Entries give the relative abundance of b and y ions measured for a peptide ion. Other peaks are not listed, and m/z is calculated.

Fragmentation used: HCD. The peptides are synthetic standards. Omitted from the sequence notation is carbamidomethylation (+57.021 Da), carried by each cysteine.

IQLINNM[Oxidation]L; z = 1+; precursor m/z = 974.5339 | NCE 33
242.150	100	b2
279.137	28	y2
355.234	93	b3
393.180	19	y3
468.318	6	b4
507.223	18	y4
620.307	7	y5
733.391	4	y6
843.439	5	b7

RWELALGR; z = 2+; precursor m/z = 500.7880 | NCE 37
175.119	100	y1
232.140	10	y2
293.161	1	b4++
343.188	5	b2
345.224	8	y3
416.262	14	y4
472.230	26	b3
529.346	40	y5
585.314	22	b4
656.352	68	b5
658.388	55	y6
769.436	24	b6
826.457	30	b7
844.468	94	y7

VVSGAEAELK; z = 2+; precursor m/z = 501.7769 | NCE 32
147.113	3	y1
199.144	28	b2
260.197	8	y2
286.176	2	b3
389.239	5	y3
460.277	9	y4
589.319	5	y5
660.356	4	y6
717.378	12	y7
804.410	100	y8
903.478	8	y9

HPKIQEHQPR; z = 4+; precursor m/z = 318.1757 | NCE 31
136.589	10	y2++
175.119	60	y1
235.119	31	b2
238.653	1	b4++
269.148	7	y4++
272.172	100	y2
290.824	2	b7+++
363.214	4	b3
367.203	8	b6++
378.212	8	y9+++
397.699	3	y6++
400.230	26	y3
435.733	6	b7++
454.241	9	y7++
518.288	12	y8++
537.289	15	y4
666.332	11	y5
733.399	12	b6
794.390	9	y6
907.474	3	y7